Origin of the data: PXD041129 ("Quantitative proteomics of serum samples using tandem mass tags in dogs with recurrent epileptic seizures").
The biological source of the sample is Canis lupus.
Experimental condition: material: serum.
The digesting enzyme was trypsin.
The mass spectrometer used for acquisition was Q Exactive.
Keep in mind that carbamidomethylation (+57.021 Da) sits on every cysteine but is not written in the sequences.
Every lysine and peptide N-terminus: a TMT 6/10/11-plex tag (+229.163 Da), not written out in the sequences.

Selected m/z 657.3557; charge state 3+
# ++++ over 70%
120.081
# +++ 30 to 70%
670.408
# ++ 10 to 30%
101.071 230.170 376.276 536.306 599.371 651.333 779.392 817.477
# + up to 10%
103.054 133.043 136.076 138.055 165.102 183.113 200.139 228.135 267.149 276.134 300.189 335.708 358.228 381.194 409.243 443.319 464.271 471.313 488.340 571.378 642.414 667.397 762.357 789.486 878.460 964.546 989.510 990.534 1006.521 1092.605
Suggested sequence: AGLQAFFQVQDCK - 0.99
Modifications: only the fixed ones
Chemical formula: C83[13C]8H142N20[15N]2O24S
Precursor error: -2.3 ppm
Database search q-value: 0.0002
Observed mass: 1969.045 Da
Order not fixed by the main ion series: A1-G2
Fragment matches: 101.071 immonium Q, 120.081 immonium F, 133.043 immonium C(cam), 200.139 int. QV-CO, 228.135 int. QV, 230.170 cleaved tag, 276.134 int. FQ, 358.228 b2, 376.276 y1, 381.194 y4-H2O²⁺, 443.319 a3, 471.313 b3, 536.306 y2, 571.378 a4, 599.371 b4, 642.414 a5, 651.333 y3, 670.408 b5, 779.392 y4, 789.486 a6, 817.477 b6, 878.460 y5, 964.546 b7, 1006.521 y6, 1092.605 b8